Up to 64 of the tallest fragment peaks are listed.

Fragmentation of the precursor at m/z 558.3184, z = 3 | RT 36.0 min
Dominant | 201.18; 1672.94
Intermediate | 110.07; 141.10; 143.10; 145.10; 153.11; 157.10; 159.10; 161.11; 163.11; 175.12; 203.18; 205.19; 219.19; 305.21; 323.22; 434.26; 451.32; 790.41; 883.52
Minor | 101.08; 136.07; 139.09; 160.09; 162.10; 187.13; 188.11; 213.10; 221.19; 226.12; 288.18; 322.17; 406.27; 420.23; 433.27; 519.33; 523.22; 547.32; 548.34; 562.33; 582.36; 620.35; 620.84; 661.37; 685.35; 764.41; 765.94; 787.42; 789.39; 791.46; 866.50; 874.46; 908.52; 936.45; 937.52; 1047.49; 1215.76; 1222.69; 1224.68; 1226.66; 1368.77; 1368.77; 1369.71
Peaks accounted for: 451.32 (y1 +K[+304.2054]) | 883.52 (y4 +FRE) | 620.35 (y7++ +LNE) | 434.26 (b1 +[+304.2054]-E) | 547.32 (b2 +L) | 661.37 (b3 +N) | 790.41 (b4 +E) | 866.50 (y4-NH3) | 433.27 (y4-H2O++) | 1222.69 (y7-NH3) | 519.33 (a2) | 305.21 (whole tag)
Putative peptide: [+304.2054]-ELNEFREK[+304.2054] (90%)
Intensity explained: 18%
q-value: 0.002
Protein match: Prefoldin subunit 2 (PFDN2, Q9UHV9)
Protein positions: 114-121
Taxon: Homo sapiens
Observed mass: 1671.933 Da
Stretches of unproven order: F5-E7

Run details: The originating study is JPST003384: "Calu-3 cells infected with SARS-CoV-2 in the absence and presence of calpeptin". Sampled organism(s): Homo sapiens. Cell lysate proteins digested and fractionated (apparently cation exchange, CEX fractions); 85 min LC gradient on a TripleTOF 5600. Recorded for this sample: strain: Calu-3; material: cells. The peptides result from digestion with trypsin. Acquisition instrument: TripleTOF 5600.